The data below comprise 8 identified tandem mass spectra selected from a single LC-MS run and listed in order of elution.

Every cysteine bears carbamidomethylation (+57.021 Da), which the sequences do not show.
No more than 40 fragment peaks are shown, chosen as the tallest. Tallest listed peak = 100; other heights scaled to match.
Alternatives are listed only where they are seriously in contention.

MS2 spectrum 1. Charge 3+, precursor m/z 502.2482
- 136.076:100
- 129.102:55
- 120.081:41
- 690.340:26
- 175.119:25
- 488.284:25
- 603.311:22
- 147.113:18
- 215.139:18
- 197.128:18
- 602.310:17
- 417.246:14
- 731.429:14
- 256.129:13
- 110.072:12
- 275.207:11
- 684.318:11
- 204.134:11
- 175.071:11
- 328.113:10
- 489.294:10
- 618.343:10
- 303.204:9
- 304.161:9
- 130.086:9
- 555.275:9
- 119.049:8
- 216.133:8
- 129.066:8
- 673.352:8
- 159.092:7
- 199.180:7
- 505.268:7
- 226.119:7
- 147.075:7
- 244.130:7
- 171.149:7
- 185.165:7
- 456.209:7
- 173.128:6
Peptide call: YGSLTFYAPDDKK
Estimated probability: 90%
Runners-up: none
Marked peaks: 147.113 [y1 +K]; 275.207 [y2 +K]; 505.268 [y4 +DD]; 602.310 [y5 +P]; 673.352 [y6 +A]; 129.102 [y1-H2O]; 130.086 [y1-NH3]; 244.130 [y4-H2O++]; 328.113 [PDD internal]; 456.209 [PDDK internal]; 120.081 [imm. F]; 136.076 [imm. Y]
Probable co-eluting peptide: EISKDEISDALER (3+), giving 175.119 [y1]; 304.161 [y2]; 417.246 [y3]; 488.284 [y4]; 603.311 [y5]; 690.340 [y6]

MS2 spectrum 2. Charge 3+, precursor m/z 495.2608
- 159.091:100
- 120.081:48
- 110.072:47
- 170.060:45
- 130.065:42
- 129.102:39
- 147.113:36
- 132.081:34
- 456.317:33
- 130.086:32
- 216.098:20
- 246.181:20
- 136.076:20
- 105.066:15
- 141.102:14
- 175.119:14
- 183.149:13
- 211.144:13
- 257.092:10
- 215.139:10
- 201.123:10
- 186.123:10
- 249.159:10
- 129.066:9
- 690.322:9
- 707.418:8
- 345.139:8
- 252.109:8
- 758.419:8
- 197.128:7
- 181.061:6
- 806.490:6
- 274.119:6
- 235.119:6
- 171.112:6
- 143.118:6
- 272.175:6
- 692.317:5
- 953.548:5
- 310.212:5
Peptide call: WSQEFVNHPIVK
Estimated probability: 99%
Runners-up: none
Marked peaks: 147.113 [y1 +K]; 246.181 [y2 +V]; 456.317 [y4 +PI]; 707.418 [y6 +NH]; 806.490 [y7 +V]; 953.548 [y8 +F]; 274.119 [b2 +WS]; 129.102 [y1-H2O]; 130.086 [y1-NH3]; 183.149 [PI-CO internal]; 211.144 [PI internal]; 216.098 [SQ internal]; 235.119 [HP internal]; 252.109 [NH internal]; 310.212 [PIV internal]; 345.139 [SQE internal]; 110.072 [imm. H]; 120.081 [imm. F]; 159.091 [imm. W]

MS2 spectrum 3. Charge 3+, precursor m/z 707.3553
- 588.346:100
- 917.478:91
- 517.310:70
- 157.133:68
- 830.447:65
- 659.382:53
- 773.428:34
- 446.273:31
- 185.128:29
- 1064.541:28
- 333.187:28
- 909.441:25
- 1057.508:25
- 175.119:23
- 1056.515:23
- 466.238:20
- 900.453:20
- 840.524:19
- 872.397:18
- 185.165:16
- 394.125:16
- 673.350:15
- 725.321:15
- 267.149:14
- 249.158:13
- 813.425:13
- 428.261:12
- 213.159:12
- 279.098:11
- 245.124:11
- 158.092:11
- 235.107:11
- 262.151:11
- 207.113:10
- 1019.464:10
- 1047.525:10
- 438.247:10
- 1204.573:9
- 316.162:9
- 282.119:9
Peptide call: ALSGHKDEAFFSGNAAALASR
Estimated probability: 99%
Runners-up: none
Marked peaks: 175.119 [y1 +R]; 262.151 [y2 +S]; 333.187 [y3 +A]; 446.273 [y4 +L]; 517.310 [y5 +A]; 588.346 [y6 +A]; 659.382 [y7 +A]; 773.428 [y8 +N]; 830.447 [y9 +G]; 917.478 [y10 +S]; 1064.541 [y11 +F]; 185.128 [b2 +AL]; 466.238 [b5 +SGH]; 909.441 [b9]; 1056.515 [b10 +F]; 158.092 [y1-NH3]; 245.124 [y2-NH3]; 316.162 [y3-NH3]; 428.261 [y4-H2O]; 813.425 [y9-NH3]; 900.453 [y10-NH3]; 1047.525 [y11-NH3]; 157.133 [a2]; 438.247 [a5]; 207.113 [FS-CO internal]; 235.107 [FS internal]; 282.119 [SGH internal]

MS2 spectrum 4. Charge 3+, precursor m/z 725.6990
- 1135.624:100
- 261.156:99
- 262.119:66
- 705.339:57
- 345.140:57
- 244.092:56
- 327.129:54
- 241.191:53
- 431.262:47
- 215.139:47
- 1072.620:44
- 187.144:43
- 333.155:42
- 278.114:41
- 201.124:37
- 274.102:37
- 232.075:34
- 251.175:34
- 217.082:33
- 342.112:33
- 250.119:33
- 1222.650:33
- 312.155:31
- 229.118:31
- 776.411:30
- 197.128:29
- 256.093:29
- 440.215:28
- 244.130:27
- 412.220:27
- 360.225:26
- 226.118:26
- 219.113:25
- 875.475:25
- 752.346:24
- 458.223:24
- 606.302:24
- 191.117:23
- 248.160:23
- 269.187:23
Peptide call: AGDTLAFNYSPGTHNVVAVNK
Estimated probability: 90%
Runners-up: none
Marked peaks: 261.156 [y2 +NK]; 360.225 [y3 +V]; 431.262 [y4 +A]; 1135.624 [y11]; 1222.650 [y12 +S]; 244.092 [b3 +AGD]; 345.140 [b4 +T]; 458.223 [b5 +L]; 244.130 [y2-NH3]; 327.129 [b4-H2O]; 440.215 [b5-H2O]; 256.093 [GDT-H2O internal]; 274.102 [GDT internal]; 333.155 [AFN internal]; 606.302 [PGTHNV internal]

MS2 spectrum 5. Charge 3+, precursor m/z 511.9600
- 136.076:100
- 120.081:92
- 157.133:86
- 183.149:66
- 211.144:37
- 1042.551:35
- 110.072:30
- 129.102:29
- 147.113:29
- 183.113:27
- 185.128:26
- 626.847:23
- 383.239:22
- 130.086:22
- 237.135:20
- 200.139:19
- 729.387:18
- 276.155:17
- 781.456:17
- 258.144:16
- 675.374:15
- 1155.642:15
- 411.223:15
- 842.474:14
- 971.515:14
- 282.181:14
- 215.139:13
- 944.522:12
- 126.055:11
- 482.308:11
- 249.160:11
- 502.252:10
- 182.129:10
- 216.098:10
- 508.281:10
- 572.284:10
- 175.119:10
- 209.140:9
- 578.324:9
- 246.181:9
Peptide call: ALPPLAEIARPEEK
Estimated probability: 99%
Runners-up: none
Marked peaks: 147.113 [y1 +K]; 276.155 [y2 +E]; 502.252 [y4 +PE]; 729.387 [y6 +AR]; 842.474 [y7 +I]; 971.515 [y8 +E]; 1042.551 [y9 +A]; 1155.642 [y10 +L]; 578.324 [y10++]; 626.847 [y11++ +P]; 675.374 [y12++ +P]; 185.128 [b2 +AL]; 282.181 [b3 +P]; 129.102 [y1-H2O]; 130.086 [y1-NH3]; 258.144 [y2-H2O]; 157.133 [a2]; 411.223 [PLAE internal]
Probable co-eluting peptide: QVFSQYGELVHVK (3+), giving 246.181 [y2]; 383.239 [y3]; 482.308 [y4]; 781.456 [y7]; 944.522 [y8]

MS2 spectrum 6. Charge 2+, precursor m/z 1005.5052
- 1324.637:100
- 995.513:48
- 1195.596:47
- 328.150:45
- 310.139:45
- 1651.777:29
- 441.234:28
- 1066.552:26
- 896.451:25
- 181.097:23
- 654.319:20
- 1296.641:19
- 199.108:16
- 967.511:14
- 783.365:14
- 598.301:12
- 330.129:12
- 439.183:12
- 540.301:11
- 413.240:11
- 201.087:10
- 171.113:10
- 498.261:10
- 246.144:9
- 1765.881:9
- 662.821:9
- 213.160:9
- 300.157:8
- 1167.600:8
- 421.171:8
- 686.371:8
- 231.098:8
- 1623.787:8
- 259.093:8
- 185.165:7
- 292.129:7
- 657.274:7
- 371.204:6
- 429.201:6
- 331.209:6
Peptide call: VDRPADEIVAEEPTEIVGA
Estimated probability: 99%
Runners-up: none
Marked peaks: 246.144 [y3 +VGA]; 686.371 [y7]; 371.204 [b3 +VDR]; 654.319 [b6 +PAD]; 783.365 [b7 +E]; 896.451 [b8 +I]; 995.513 [b9 +V]; 498.261 [b9++]; 1066.552 [b10 +A]; 1195.596 [b11 +E]; 598.301 [b11++]; 1324.637 [b12 +E]; 662.821 [b12++]; 1651.777 [b15 +PTE]; 1167.600 [a11]; 1296.641 [a12]; 1623.787 [a15]; 171.113 [VA internal]; 181.097 [PT-H2O internal]; 185.165 [IV-CO internal]; 199.108 [PT internal]; 201.087 [AE internal]; 213.160 [IV internal]; 231.098 [TE internal]; 259.093 [EE internal]; 300.157 [VAE internal]; 310.139 [EPT-H2O internal]; 328.150 [EPT internal]; 330.129 [AEE internal]; 413.240 [EIVA internal]; 429.201 [ADEI internal]; 441.234 [PTEI internal]; 540.301 [PTEIV internal]

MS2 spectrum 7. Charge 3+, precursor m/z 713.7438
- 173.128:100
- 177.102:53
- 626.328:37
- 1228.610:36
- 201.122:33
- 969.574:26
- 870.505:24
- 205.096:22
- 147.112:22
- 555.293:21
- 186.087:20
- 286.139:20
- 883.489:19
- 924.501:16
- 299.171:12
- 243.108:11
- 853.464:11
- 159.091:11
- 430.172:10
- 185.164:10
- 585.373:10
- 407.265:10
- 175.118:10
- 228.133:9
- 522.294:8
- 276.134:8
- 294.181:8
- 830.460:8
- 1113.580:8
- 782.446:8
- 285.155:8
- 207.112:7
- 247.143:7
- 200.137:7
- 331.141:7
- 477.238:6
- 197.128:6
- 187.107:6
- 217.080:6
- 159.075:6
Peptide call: GFAGNIVLGDIIVAVDNKPVK
Estimated probability: 90%
Runners-up: none
Marked peaks: 147.112 [y1 +K]; 585.373 [y5]; 870.505 [y8 +AVD]; 969.574 [y9 +V]; 205.096 [b2 +GF]; 276.134 [b3 +A]; 782.446 [y7-NH3]; 430.172 [b5-NH3]; 177.102 [a2]; 243.108 [AGN internal]; 285.155 [GNI internal]; 286.139 [LGD internal]

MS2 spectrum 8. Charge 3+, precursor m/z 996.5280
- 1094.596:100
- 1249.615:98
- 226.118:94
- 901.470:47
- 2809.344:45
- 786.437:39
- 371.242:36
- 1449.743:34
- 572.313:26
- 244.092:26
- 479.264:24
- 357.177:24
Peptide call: NELIQFHVLPTFVSISNFDTLSNPVR
Estimated probability: 90%
Runners-up: none
Marked peaks: 371.242 [y3 +PVR]; 572.313 [y5 +SN]; 786.437 [y7 +TL]; 901.470 [y8 +D]; 1249.615 [y11 +SNF]; 1449.743 [y13 +SI]; 244.092 [b2 +NE]; 357.177 [b3 +L]; 1094.596 [b9]

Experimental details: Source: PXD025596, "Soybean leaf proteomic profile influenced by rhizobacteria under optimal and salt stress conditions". The specimen is from Glycine max. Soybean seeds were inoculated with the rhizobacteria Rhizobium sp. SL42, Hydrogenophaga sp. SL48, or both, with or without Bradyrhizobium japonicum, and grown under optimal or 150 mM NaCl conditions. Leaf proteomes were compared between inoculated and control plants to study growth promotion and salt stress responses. The sample: material: leaf; setting: growth chamber, vermiculite; time: 28 days after planting. Proteins were digested with trypsin. MS used: Q Exactive HF.